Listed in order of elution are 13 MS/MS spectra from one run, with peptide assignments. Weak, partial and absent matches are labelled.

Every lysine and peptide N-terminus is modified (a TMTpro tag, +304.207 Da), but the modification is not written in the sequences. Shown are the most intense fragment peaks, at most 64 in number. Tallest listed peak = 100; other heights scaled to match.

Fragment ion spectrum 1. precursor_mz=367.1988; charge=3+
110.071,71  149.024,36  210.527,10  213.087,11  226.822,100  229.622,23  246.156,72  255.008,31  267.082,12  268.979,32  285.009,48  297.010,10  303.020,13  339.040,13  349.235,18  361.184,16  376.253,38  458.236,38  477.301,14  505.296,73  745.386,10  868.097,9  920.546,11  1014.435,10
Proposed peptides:
1) AEHPDAR	high
Precursor mass error: +0.3 ppm
Cleavages seen: 5 of 6
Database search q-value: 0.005
Residues the ladder does not order: A6-R7
Peak assignments: b2 = 505.296 | y2 = 246.156 | immonium H = 110.071 | y4 = 458.236 | b1 = 376.253 | y4^2 = 229.622 | y3 = 361.184 | a2 = 477.301 | internal PD = 213.087

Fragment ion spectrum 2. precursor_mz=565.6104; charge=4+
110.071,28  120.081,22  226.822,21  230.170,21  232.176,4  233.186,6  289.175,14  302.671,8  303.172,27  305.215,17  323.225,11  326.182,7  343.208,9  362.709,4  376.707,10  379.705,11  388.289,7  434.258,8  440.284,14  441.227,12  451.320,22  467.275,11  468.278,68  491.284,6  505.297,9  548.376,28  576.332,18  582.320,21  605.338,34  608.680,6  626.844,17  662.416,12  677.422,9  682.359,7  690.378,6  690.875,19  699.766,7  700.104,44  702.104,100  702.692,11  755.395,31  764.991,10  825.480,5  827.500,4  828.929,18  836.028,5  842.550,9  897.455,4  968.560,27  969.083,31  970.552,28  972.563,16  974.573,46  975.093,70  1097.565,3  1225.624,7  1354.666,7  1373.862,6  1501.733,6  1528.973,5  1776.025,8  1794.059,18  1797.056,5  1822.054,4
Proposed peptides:
1) EAAPAKAEKK	low
Peak assignments: y1 = 451.320 | b3 = 576.332 | tag ion = 305.215 | y7^2 = 842.550 | b2 = 505.297 | b1 = 434.258

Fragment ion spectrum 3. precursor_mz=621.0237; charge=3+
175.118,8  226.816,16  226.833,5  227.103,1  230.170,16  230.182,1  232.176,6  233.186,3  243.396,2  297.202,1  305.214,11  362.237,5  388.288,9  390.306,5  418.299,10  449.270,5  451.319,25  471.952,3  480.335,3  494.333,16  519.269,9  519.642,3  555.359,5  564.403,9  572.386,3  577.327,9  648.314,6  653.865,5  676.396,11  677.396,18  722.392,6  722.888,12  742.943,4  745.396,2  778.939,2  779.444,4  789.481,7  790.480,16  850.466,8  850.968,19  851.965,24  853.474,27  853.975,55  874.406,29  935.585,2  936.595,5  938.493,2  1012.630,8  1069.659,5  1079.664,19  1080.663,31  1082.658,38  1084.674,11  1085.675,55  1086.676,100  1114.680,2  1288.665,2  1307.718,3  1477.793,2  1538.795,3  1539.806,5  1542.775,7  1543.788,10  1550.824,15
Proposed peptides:
1) LHKPEEAAAMR	high
Precursor mass error: -2.4 ppm
Cleavages seen: 7 of 10
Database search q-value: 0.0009
Residues the ladder does not order: P4-E5, A9-M10
Peak assignments: y8 = 874.406 | b3^2 = 494.333 | tag ion = 305.214 | b1 = 418.299 | y5 = 519.269 | y1 = 175.118 | y6 = 648.314 | y10^2 = 722.392 | a1 = 390.306 | y9^2 = 653.865 | b2 = 555.359 | b8^2 = 742.943

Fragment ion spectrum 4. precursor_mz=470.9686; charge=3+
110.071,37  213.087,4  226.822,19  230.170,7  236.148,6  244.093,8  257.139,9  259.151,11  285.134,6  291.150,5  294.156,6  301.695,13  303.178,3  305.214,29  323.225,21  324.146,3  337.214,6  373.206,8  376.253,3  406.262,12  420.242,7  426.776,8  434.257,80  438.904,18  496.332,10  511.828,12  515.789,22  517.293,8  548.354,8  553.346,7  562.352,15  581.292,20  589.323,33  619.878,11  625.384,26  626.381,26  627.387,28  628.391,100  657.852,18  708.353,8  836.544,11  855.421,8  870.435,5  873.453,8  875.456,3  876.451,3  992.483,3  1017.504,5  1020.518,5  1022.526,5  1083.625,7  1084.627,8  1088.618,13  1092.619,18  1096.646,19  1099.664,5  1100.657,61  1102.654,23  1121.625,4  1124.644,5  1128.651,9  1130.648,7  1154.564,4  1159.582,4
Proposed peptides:
1) DKIGTIR	low
Peak assignments: tag ion = 305.214 | b5^2 = 562.352 | b4^2 = 511.828 | y6^2 = 496.332 | b2^2 = 426.776 | b1 = 420.242 | b5-18^2 = 553.346

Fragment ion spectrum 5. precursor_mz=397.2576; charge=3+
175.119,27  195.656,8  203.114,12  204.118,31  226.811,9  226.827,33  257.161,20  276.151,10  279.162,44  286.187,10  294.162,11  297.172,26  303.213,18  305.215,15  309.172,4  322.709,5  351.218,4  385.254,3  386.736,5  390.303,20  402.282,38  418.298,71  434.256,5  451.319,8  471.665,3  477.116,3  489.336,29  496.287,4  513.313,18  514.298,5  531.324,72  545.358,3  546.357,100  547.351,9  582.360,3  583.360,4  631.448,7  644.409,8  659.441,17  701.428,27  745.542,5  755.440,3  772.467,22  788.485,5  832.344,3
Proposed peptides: unassigned

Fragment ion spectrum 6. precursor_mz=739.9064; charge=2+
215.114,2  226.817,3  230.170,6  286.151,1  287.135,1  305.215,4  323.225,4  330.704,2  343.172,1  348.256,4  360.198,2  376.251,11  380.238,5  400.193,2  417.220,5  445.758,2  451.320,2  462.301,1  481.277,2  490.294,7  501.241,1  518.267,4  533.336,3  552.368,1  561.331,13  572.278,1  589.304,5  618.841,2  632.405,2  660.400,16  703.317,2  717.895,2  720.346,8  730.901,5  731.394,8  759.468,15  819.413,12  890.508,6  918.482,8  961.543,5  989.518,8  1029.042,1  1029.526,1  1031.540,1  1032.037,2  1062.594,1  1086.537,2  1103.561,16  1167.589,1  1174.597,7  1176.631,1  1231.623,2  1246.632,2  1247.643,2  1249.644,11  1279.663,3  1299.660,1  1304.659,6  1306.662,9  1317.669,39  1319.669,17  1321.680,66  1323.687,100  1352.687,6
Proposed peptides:
1) ANAVVMATGGAGR	very high
Precursor mass error: -0.9 ppm
Cleavages seen: 10 of 12
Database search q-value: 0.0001
Residues the ladder does not order: A11-R13
Peak assignments: b4 = 660.400 | y12 = 1103.561 | b5 = 759.468 | b3 = 561.331 | y9 = 819.413 | b1 = 376.251 | precursor-17^2 = 731.394 | y8 = 720.346 | y11 = 989.518 | y10 = 918.482 | b2 = 490.294 | b6 = 890.508 | b7 = 961.543 | y7 = 589.304 | precursor-18^2 = 730.901 | y5 = 417.220 | a1 = 348.256 | tag ion = 305.215 | y6 = 518.267 | a3 = 533.336 | y12-17 = 1086.537 | y4 = 360.198 | y5-17 = 400.193 | a4 = 632.405 | y2-17 = 215.114 | y8-17 = 703.317 | b8 = 1062.594 | y6-17 = 501.241 | y7-17 = 572.278 | y4-17 = 343.172 | a2 = 462.301 | internal ATGG = 287.135 | y3-17 = 286.151 | b10 = 1176.631

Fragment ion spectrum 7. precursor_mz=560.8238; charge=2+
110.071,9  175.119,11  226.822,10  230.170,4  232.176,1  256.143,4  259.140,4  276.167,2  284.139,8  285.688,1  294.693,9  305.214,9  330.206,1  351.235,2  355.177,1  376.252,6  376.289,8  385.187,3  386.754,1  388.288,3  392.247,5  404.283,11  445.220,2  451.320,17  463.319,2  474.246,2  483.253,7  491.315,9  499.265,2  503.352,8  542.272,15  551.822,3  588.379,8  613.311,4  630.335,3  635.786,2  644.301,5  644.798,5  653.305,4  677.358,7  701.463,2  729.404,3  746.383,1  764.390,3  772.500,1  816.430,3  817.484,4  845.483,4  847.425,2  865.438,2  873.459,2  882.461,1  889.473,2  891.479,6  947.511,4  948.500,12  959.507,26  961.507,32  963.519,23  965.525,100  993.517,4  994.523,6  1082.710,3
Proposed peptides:
1) SVAPWTR	low
Peak assignments: y4-17 = 542.272 | y1 = 175.119 | b2 = 491.315 | tag ion = 305.214 | b1 = 392.247 | y2-17 = 259.140 | a5 = 817.484 | b5 = 845.483 | y5-17 = 613.311 | y6 = 729.404 | precursor-18^2 = 551.822 | y5 = 630.335 | y3-17 = 445.220 | a2 = 463.319 | y2 = 276.167

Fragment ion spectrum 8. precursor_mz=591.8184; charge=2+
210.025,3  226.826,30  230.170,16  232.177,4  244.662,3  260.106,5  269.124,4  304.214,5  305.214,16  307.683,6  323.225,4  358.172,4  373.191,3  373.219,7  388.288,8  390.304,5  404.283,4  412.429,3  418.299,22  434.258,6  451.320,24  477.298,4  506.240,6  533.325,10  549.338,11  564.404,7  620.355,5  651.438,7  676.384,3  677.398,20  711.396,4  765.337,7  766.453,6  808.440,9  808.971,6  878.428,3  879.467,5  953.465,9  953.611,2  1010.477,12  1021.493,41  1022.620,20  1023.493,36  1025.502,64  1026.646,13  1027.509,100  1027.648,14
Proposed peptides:
1) LMQMAER	high
Precursor mass error: +0.1 ppm
Cleavages seen: 5 of 6
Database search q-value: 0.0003
Residues the ladder does not order: E6-R7
Peak assignments: b1 = 418.299 | b3 = 677.398 | tag ion = 305.214 | b2 = 549.338 | b4 = 808.440 | y6 = 765.337 | y4 = 506.240 | b5 = 879.467 | a1 = 390.304 | y3-17 = 358.172

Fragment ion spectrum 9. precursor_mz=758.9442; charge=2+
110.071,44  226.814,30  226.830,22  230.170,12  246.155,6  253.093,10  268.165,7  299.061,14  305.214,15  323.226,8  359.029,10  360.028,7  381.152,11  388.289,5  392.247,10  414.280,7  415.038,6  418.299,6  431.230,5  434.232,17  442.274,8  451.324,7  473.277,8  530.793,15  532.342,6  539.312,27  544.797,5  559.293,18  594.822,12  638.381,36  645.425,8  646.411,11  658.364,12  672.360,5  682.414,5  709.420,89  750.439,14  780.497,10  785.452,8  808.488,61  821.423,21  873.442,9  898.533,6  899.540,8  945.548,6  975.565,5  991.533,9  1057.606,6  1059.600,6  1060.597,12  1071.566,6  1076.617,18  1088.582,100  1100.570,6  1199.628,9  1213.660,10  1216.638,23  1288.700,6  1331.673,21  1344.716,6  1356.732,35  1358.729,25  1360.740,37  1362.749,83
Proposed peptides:
1) HTEILPLYAR	high
Precursor mass error: +0.3 ppm
Cleavages seen: 5 of 9
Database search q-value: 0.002
Residues the ladder does not order: T2-E3, P6-Y8, A9-R10
Peak assignments: immonium H = 110.071 | tag ion = 305.214 | precursor-17^2 = 750.439 | b4 = 785.452 | b1 = 442.274 | a1 = 414.280 | b5 = 898.533 | y2 = 246.155 | y9-18 = 1057.606 | b3 = 672.360

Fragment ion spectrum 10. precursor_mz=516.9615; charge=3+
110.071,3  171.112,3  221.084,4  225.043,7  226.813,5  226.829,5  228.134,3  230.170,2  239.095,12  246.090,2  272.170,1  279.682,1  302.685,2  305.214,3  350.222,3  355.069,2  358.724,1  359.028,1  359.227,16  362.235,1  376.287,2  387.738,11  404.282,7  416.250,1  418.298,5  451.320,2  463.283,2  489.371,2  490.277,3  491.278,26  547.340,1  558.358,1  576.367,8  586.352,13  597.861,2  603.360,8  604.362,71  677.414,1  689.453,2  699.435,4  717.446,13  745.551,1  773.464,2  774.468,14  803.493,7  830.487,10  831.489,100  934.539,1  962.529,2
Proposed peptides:
1) VEALGNFPIER	very low
Peak assignments: b3 = 604.362 | b5 = 774.468 | b4 = 717.446 | b3-18 = 586.352 | a3 = 576.367 | b1 = 404.282 | b4-18 = 699.435 | tag ion = 305.214 | a1 = 376.287 | a4 = 689.453

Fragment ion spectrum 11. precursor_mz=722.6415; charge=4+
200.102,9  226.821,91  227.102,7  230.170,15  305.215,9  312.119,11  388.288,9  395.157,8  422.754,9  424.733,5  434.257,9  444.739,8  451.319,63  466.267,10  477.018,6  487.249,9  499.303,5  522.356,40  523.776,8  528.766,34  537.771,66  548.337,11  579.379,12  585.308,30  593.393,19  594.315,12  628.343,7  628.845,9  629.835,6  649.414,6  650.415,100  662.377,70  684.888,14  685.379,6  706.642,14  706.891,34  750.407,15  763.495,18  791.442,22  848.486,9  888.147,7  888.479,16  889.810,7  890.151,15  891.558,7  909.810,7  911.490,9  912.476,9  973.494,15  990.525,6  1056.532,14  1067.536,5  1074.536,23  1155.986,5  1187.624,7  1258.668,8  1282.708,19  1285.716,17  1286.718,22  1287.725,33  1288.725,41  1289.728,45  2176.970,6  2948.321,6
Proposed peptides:
1) EMKEELAAALM[Oxidation]DSHQQK	high
Precursor mass error: -1.1 ppm
Cleavages seen: 10 of 16
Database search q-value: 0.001
Residues the ladder does not order: M2-K3, L10-M11, H14-Q15
Peak assignments: y1 = 451.319 | precursor-64^4 isotope = 706.891 | b9^2 = 791.442 | precursor-64^4 = 706.642 | b6^2 = 684.888 | y2 = 579.379 | y5^2 = 466.267 | b5^2 isotope = 628.845 | y4^2 = 422.754 | b1 = 434.257 | tag ion = 305.215 | y6^2 = 523.776 | b5^2 = 628.343 | b3^2 = 499.303

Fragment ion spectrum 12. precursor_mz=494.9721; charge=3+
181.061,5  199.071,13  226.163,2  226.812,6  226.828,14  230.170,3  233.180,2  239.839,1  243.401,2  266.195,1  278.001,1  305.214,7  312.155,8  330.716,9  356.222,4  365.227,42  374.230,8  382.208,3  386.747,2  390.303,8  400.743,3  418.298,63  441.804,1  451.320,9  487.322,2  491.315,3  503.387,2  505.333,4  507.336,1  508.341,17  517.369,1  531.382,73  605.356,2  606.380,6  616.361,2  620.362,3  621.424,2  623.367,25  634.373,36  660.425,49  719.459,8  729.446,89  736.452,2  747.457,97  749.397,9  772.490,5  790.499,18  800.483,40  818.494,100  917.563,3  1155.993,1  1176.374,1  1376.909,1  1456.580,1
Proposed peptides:
1) IISELGDK	low
2) IIESLGDK	very low
Two adjacent residues could be the other way round.
Peak assignments under the best match: b4 = 747.457 | b4-18 = 729.446 | b2 = 531.382 | b1 = 418.298 | y3 = 623.367 | y1 = 451.320 | a4 = 719.459 | a1 = 390.303 | tag ion = 305.214 | b6 = 917.563 | y3-18 = 605.356 | y4 = 736.452 | a2 = 503.387 | y1^2 = 226.163

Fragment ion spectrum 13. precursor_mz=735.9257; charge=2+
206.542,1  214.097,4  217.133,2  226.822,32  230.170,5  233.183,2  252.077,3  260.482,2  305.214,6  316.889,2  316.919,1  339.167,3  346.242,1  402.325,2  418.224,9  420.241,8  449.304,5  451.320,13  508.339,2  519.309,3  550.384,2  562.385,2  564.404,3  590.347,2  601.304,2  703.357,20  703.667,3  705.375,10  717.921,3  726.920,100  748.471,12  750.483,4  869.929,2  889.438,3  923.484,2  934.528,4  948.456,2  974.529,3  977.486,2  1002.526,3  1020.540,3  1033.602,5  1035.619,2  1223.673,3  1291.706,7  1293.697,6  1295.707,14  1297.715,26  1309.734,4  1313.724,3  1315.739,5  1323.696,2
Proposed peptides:
1) DVSDWLK	low
Peak assignments: precursor-18^2 = 726.920 | b4-18 = 703.357 | y1 = 451.320 | b1 = 420.241 | tag ion = 305.214 | y6-18 = 1033.602 | y3 = 750.483 | y5-18 = 934.528 | b6-18 = 1002.526 | y2 = 564.404 | b5-18 = 889.438 | b2 = 519.309 | b6 = 1020.540

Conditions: Proteolysis: trypsin. The data come from Orbitrap Fusion Lumos.